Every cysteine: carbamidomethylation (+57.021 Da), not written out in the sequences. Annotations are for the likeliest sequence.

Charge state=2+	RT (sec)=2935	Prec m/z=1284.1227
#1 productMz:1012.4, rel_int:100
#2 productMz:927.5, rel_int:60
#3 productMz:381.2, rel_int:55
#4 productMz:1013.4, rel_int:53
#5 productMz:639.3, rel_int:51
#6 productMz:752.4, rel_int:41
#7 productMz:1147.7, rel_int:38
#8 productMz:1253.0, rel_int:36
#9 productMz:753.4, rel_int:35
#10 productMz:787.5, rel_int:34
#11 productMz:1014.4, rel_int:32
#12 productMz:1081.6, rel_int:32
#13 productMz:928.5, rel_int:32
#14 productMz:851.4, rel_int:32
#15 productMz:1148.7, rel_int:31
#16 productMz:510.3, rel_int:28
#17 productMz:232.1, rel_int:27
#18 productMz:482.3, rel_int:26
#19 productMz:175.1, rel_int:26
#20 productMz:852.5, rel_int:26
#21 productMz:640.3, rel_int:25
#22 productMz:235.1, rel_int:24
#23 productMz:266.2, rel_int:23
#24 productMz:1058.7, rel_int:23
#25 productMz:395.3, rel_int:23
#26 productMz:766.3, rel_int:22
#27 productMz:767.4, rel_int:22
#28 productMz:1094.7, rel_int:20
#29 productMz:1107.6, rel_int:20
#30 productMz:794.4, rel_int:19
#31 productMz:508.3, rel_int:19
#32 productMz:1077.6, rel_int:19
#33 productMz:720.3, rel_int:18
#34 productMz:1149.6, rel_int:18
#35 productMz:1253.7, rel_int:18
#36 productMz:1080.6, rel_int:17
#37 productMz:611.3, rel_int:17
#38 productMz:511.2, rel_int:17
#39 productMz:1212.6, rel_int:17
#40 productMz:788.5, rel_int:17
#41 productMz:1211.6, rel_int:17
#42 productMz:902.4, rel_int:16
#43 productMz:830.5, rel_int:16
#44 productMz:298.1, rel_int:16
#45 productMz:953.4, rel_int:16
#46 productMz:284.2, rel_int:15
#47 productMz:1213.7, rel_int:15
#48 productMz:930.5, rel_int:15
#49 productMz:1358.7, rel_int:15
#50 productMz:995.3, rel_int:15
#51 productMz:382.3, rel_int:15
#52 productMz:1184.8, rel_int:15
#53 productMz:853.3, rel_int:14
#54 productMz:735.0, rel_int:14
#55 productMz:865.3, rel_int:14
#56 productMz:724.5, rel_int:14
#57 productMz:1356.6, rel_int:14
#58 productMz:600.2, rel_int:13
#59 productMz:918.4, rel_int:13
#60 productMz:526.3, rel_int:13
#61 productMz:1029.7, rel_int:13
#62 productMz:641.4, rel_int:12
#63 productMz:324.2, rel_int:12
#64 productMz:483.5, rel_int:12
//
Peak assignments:
y2	284.2
y3	381.2
y8	830.5
y12	1211.6
y20 2+	1029.7
b5	510.3
b6	639.3
b7	752.4
b8	851.4
b10	1081.6
b13	1356.6
y2-H2O	266.2
b3-H2O	298.1
a5	482.3
a6	611.3
a7	724.5
y3 isotope	382.3
b6 isotope	640.3
First choice: LMAGHELVTEGFAPGQVGSSAM[+15.9949]PHK
Estimated confidence: 90%
PTMs: oxidation on M22 | Formula: C111H175N31O35S2 | Share of listed intensity explained: 29% | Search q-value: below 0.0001 | Protein: Adenylosuccinate lyase (purB, A0R4I6) | Residues: 261-285

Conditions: The sample comes from Mycolicibacterium smegmatis. Recorded for this sample: material: whole cells; medium: Middlebrook 7H9; time: mid-exponential phase (OD600 0.8); genotype: wild type. The sample was digested using trypsin. Instrument | Orbitrap Fusion. Low-resolution MS/MS; allow 0.5 m/z on fragment masses.